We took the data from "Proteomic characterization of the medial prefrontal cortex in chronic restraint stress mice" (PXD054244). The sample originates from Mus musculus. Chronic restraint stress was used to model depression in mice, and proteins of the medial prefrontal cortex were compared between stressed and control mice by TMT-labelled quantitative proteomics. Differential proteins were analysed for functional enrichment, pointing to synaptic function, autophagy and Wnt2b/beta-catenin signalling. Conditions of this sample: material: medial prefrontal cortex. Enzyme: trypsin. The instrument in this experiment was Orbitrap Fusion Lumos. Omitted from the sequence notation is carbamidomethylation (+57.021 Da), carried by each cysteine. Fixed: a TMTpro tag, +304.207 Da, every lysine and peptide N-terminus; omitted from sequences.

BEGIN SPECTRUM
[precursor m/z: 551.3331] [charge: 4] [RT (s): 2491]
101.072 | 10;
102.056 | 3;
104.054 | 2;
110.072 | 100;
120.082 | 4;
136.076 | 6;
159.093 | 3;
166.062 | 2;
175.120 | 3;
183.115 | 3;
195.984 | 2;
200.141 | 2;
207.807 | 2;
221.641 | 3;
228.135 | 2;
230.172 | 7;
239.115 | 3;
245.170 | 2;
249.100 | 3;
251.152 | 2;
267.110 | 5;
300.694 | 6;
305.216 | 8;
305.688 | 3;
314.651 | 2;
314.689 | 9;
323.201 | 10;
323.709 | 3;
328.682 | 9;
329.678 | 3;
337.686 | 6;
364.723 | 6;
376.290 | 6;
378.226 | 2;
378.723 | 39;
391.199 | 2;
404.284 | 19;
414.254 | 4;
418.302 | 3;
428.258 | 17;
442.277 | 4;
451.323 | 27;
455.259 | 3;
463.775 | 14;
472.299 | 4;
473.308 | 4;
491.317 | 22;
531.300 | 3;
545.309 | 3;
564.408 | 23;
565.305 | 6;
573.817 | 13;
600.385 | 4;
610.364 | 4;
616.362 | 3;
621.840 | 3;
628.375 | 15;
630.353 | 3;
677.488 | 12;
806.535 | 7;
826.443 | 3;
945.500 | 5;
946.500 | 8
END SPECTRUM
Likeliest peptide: VSHQVAYGLHELLK
Confidence: 0.90
Mods: only the fixed ones | Formula: C89[13C]14H166N22[15N]4O26 | Precursor mass error: +9.8 ppm | Explained intensity: 78% | From protein: Golgi-specific brefeldin A-resistance guanine nucleotide exchange factor 1 (Gbf1, Q6DFZ1) | Protein positions: 1238-1251 | Observed mass: 2201.303 Da | Stretches of unproven order: none
Marked peaks: {"Imm-Q": 101.072, "Imm-E": 102.056, "Imm-H": 110.072, "Imm-Y": 136.076, "int(QV-CO)": 200.141, "int(QV)": 228.135, "int(HE-CO)": 239.115, "int(HE-H2O)": 249.100, "int(LH)": 251.152, "int(HE)": 267.110, "tag ion": 305.216, "b3-H2O^2": 305.688, "b3^2": 314.689, "a1": 376.290, "b4^2": 378.723, "int(VAYG)": 391.199, "b1": 404.284, "b5^2": 428.258, "y1": 451.323, "b6-NH3^2": 455.259, "b6^2": 463.775, "y5^2": 472.299, "b2-H2O": 473.308, "b2": 491.317, "b7^2": 545.309, "y2": 564.408, "b8-NH3^2": 565.305, "b8^2": 573.817, "a3": 600.385, "b3-H2O": 610.364, "b9-NH3^2": 621.840, "b3": 628.375, "b9^2": 630.353, "y3": 677.488, "y4": 806.535}